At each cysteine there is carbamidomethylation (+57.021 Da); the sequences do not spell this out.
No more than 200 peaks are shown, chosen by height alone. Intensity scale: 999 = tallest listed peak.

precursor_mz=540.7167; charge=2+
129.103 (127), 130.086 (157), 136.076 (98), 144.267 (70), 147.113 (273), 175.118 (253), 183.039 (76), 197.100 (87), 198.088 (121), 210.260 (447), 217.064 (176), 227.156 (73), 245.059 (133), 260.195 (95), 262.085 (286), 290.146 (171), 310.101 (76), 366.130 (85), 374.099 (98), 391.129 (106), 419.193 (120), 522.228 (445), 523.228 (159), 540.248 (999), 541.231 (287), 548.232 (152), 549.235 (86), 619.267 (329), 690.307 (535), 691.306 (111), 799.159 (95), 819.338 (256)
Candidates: {"M(+15.99)NEAAEEDR": "99%"}
PTMs: oxidation on M1
Molecular formula: C40H65N13O20S
Calculated monoisotopic mass: 1079.4190 Da
Matched intensity: 42%
Backbone bonds with an ion: 7 of 8
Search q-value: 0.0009
Species: Homo sapiens
Precursor neutral mass: 1079.419 Da
Order not shown by the fragments: M1-N2
Labelled peaks: 175.118 = y1, 198.088 = b2-CH4SO, 245.059 = b2-NH3, 262.085 = b2, 290.146 = y2, 374.099 = b3-NH3, 391.129 = b3, 419.193 = y3, 548.232 = y4, 549.235 = y4+i, 619.267 = y5, 690.307 = y6, 691.306 = y6+i, 819.338 = y7

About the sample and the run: Organism(s): Homo sapiens. The peptides come from proteins digested with trypsin. The mass spectrometer used was LTQ Orbitrap, with HCD as the fragmentation method.